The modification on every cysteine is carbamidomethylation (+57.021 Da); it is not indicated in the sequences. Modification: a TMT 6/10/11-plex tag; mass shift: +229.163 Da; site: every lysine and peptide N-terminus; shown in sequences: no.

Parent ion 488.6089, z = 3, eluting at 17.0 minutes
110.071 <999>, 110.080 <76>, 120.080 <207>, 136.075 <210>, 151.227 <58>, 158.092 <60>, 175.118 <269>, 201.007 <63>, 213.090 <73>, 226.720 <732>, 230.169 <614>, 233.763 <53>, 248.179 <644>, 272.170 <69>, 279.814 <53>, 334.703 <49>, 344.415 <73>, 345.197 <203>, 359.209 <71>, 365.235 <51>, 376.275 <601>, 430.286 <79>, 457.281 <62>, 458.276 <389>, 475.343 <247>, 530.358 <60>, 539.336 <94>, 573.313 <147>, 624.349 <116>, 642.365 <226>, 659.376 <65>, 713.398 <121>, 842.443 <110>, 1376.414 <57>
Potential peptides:
* DIPSAEM[+15.9949]VK (99%)
Modifications: oxidation on M7; Monoisotopic mass: 1462.8107 Da; Precursor error: -4.0 ppm; Bonds covered: 7 of 8; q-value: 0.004
Peak assignments: {"376.275": "y1", "475.343": "y2", "345.197": "b1", "458.276": "b2", "642.365": "b4", "713.398": "b5", "842.443": "b6", "624.349": "b4-H2O", "430.286": "a2", "230.169": "cleaved tag"}

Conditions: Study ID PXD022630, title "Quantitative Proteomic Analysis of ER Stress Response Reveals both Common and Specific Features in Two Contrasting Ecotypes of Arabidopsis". Species of origin: Arabidopsis thaliana. Whole 9-day-old seedlings treated 12 h with 5 µg/mL tunicamycin or untreated; urea lysis, TCA precipitation, trypsin digestion, TMT labelling, high-pH reverse-phase fractionation, nanoLC-MS/MS on Q Exactive Plus. Recorded for this sample: material: whole seedlings. Proteolytic enzyme: trypsin. The experiment used HCD for fragmentation.